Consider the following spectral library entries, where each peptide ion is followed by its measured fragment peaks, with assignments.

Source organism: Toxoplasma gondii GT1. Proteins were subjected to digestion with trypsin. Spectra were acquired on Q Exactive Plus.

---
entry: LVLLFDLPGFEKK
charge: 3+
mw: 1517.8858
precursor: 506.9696
data:
  - mz: 120.081
    height: 40
    ann: "Imm-F"
  - mz: 129.102
    height: 11
    ann: "y1-18"
  - mz: 144.156
    height: 8
  - mz: 147.112
    height: 7
    ann: "y1"
  - mz: 152.185
    height: 7
  - mz: 158.535
    height: 8
  - mz: 175.118
    height: 10
  - mz: 185.164
    height: 100
    ann: "a2"
  - mz: 199.180
    height: 40
    ann: "int. LL-28"
  - mz: 213.159
    height: 62
    ann: "b2"
  - mz: 227.174
    height: 10
    ann: "int. LL"
  - mz: 230.021
    height: 12
  - mz: 235.253
    height: 9
  - mz: 264.329
    height: 9
  - mz: 275.208
    height: 10
    ann: "y2"
  - mz: 326.243
    height: 12
    ann: "b3"
  - mz: 353.196
    height: 9
    ann: "y6^2"
  - mz: 355.452
    height: 7
  - mz: 376.185
    height: 28
    ann: "int. LFD"
  - mz: 378.718
    height: 13
  - mz: 431.192
    height: 9
    ann: "int. PGFE"
  - mz: 540.791
    height: 14
    ann: "y9^2"
  - mz: 705.393
    height: 69
    ann: "y6"
  - mz: 804.660
    height: 9
  - mz: 818.467
    height: 15
    ann: "y7"
  - mz: 1080.551
    height: 19
    ann: "y9"
Match confidence: almost certain, 99%

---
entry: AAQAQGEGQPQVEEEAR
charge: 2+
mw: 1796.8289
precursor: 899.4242
data:
  - mz: 126.054
    height: 5
  - mz: 138.054
    height: 19
  - mz: 143.080
    height: 5
    ann: "b2"
  - mz: 168.065
    height: 17
  - mz: 175.119
    height: 9
    ann: "y1"
  - mz: 186.076
    height: 6
  - mz: 200.102
    height: 15
    ann: "int. AQ"
  - mz: 204.086
    height: 16
  - mz: 230.428
    height: 5
  - mz: 246.155
    height: 5
    ann: "y2"
  - mz: 271.140
    height: 30
    ann: "b3"
  - mz: 274.091
    height: 6
  - mz: 299.137
    height: 6
  - mz: 311.134
    height: 5
  - mz: 342.177
    height: 25
    ann: "b4"
  - mz: 359.205
    height: 5
  - mz: 366.141
    height: 7
  - mz: 470.237
    height: 6
    ann: "b5"
  - mz: 497.194
    height: 4
  - mz: 504.242
    height: 7
    ann: "y4"
  - mz: 633.282
    height: 16
    ann: "y5"
  - mz: 719.841
    height: 5
  - mz: 730.348
    height: 5
  - mz: 732.351
    height: 8
    ann: "y6"
  - mz: 811.365
    height: 4
  - mz: 819.374
    height: 5
    ann: "y15-18^2"
  - mz: 835.136
    height: 5
  - mz: 835.261
    height: 6
  - mz: 839.244
    height: 5
  - mz: 841.381
    height: 5
    ann: "b9"
  - mz: 890.412
    height: 4
    ann: "p-18^2"
  - mz: 957.463
    height: 100
    ann: "y8"
  - mz: 1142.541
    height: 33
    ann: "y10"
  - mz: 1247.323
    height: 5
  - mz: 1271.586
    height: 5
    ann: "y11"
  - mz: 1272.570
    height: 7
  - mz: 1328.605
    height: 41
    ann: "y12"
  - mz: 1439.613
    height: 7
  - mz: 1456.666
    height: 9
    ann: "y13"
  - mz: 1527.689
    height: 6
    ann: "y14"
Match confidence: almost certain, 99%

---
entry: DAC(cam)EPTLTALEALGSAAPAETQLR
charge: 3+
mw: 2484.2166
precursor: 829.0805
data:
  - mz: 171.112
    height: 12
  - mz: 175.119
    height: 12
    ann: "y1"
  - mz: 187.071
    height: 10
    ann: "b2"
  - mz: 199.071
    height: 9
  - mz: 243.133
    height: 4
    ann: "int. LE"
  - mz: 256.092
    height: 10
  - mz: 290.080
    height: 13
    ann: "int. C(cam)E"
  - mz: 314.170
    height: 6
    ann: "int. ALE"
  - mz: 316.114
    height: 8
  - mz: 347.101
    height: 18
    ann: "b3"
  - mz: 357.176
    height: 7
  - mz: 385.133
    height: 12
  - mz: 387.150
    height: 8
  - mz: 407.723
    height: 13
    ann: "y7^2"
  - mz: 429.197
    height: 9
  - mz: 476.143
    height: 13
    ann: "b4"
  - mz: 486.220
    height: 10
  - mz: 508.241
    height: 4
  - mz: 517.311
    height: 11
    ann: "y4"
  - mz: 599.310
    height: 11
  - mz: 601.269
    height: 4
  - mz: 613.319
    height: 7
  - mz: 717.394
    height: 6
    ann: "y6"
  - mz: 787.325
    height: 7
    ann: "b7"
  - mz: 797.434
    height: 10
  - mz: 814.439
    height: 100
    ann: "y7"
  - mz: 847.473
    height: 6
  - mz: 885.478
    height: 46
    ann: "y8"
  - mz: 944.515
    height: 69
  - mz: 945.519
    height: 100
  - mz: 956.518
    height: 11
    ann: "y9"
  - mz: 959.409
    height: 7
    ann: "b9"
  - mz: 1043.553
    height: 12
    ann: "y10"
  - mz: 1057.602
    height: 17
  - mz: 1058.606
    height: 30
  - mz: 1082.561
    height: 6
    ann: "y11-18"
  - mz: 1100.563
    height: 43
    ann: "y11"
  - mz: 1171.699
    height: 13
  - mz: 1213.646
    height: 7
    ann: "y12"
  - mz: 1272.593
    height: 8
Match confidence: almost certain, 99%

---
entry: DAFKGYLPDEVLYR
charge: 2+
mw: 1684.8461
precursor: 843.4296
data:
  - mz: 120.081
    height: 63
    ann: "Imm-F"
  - mz: 129.102
    height: 77
  - mz: 147.112
    height: 6
  - mz: 159.092
    height: 8
  - mz: 173.532
    height: 5
  - mz: 175.119
    height: 28
    ann: "y1"
  - mz: 183.113
    height: 7
  - mz: 187.071
    height: 8
    ann: "b2"
  - mz: 201.122
    height: 7
  - mz: 217.081
    height: 6
  - mz: 274.440
    height: 5
  - mz: 276.171
    height: 27
    ann: "int. FK"
  - mz: 334.136
    height: 6
    ann: "b3"
  - mz: 360.952
    height: 6
  - mz: 462.272
    height: 7
    ann: "int. KGYL"
  - mz: 473.277
    height: 9
  - mz: 541.725
    height: 7
  - mz: 657.357
    height: 34
  - mz: 676.864
    height: 13
    ann: "y11^2"
  - mz: 679.379
    height: 29
    ann: "y5"
  - mz: 682.309
    height: 9
  - mz: 696.377
    height: 6
  - mz: 834.454
    height: 6
  - mz: 891.453
    height: 76
    ann: "y7"
  - mz: 1004.541
    height: 40
    ann: "y8"
  - mz: 1167.604
    height: 14
    ann: "y9"
  - mz: 1224.626
    height: 100
    ann: "y10"
  - mz: 1352.740
    height: 9
Match confidence: almost certain, 99%